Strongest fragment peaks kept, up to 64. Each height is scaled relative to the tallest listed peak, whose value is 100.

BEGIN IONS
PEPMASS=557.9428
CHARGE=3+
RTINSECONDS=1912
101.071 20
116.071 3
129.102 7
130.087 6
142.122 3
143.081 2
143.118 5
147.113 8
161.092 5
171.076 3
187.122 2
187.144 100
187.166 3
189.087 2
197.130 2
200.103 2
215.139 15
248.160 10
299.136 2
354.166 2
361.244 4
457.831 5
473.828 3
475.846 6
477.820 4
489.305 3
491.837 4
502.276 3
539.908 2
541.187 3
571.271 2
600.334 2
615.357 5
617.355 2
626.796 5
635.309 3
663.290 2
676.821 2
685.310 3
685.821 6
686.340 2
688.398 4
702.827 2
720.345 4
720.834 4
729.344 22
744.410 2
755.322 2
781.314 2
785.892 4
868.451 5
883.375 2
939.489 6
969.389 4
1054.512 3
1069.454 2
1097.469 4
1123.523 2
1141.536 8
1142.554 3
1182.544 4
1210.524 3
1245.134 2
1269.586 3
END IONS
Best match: TLSTQSDAGTAQQLTK and a sodium ion in place of a proton (+21.982 Da), position not fixed by the fragments
Est. probability: 90%
Peak labels: 101.071 is imm. Q, 116.071 is y2-17^2, 129.102 is y1-18, 130.087 is y1-17, 147.113 is y1, 161.092 is internal ST-28, 171.076 is internal ST-18, 187.144 is a2, 189.087 is internal ST, 197.130 is b2-18, 200.103 is internal AQ, 215.139 is b2, 248.160 is y2, 361.244 is y3, 489.305 is y4, 571.271 is y11^2, 600.334 is y5-17, 617.355 is y5, 626.796 is y12-17^2, 635.309 is y12^2, 676.821 is y13-18^2, 685.821 is y13^2, 688.398 is y6, 720.345 is y14-18^2, 720.834 is y14-17^2, 729.344 is y14^2, 755.322 is b7, 785.892 is y15^2, 883.375 is b9, 1054.512 is y10, 1123.523 is y11-18, 1141.536 is y11, 1269.586 is y12

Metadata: Species listed for the study: Vibrio anguillarum and Elsinorevirus NO16. The sample: strain: NO16; material: purified virions; extract: S-Trap trypsin digestion; genome: MH730557. Proteins were digested with trypsin. Note that the data were acquired on Orbitrap Exploris 240 with HCD fragmentation.